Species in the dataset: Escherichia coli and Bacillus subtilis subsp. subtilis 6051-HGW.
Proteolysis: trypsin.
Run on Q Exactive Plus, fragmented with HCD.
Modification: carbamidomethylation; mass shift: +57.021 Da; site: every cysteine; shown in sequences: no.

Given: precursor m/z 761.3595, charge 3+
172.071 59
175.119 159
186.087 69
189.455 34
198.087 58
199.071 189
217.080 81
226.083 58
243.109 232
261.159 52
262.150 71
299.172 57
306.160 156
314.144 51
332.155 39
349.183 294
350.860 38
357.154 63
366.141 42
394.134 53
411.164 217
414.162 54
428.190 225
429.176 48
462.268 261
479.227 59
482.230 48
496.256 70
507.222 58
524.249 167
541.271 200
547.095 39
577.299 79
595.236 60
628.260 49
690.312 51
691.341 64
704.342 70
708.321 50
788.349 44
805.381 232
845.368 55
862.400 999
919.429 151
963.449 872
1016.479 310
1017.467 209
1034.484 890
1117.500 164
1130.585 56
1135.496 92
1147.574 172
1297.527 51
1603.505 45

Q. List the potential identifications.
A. NGANAIYSGASEIATGNNDLSSR
Confidence in the match: 99%

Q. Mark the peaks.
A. y8 = 862.400, y10 = 1034.484, y9 = 963.449, y10-H2O = 1016.479, y3 = 349.183, y4 = 462.268, b3 = 243.109, y7 = 805.381, b5 = 428.190, b5-NH3 = 411.164, y10-NH3 = 1017.467, b6 = 541.271, SE-H2O internal = 199.071, y11 = 1147.574, b6-NH3 = 524.249, b12-H2O = 1117.500, y1 = 175.119, b10 = 919.429, b12 = 1135.496, SE internal = 217.080, y5 = 577.299, y2 = 262.150, b7 = 704.342, AN internal = 186.087, y6 = 691.341, b4 = 357.154, b2 = 172.071, b3-NH3 = 226.083, NAI internal = 299.172, y8-NH3 = 845.368, GANA internal = 314.144, y9++ = 482.230, y7-NH3 = 788.349, y3-NH3 = 332.155

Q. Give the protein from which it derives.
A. Methyl-accepting chemotaxis protein I (tsr, P02942, Escherichia coli), residues 272 to 294.

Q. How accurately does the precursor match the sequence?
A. Referenced to the computed m/z of 761.3596, the error is -0.2 ppm.

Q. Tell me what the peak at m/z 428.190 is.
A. The annotation at m/z 428.190 is b5, which stands for the first 5 residues (NGANA), charge 1+.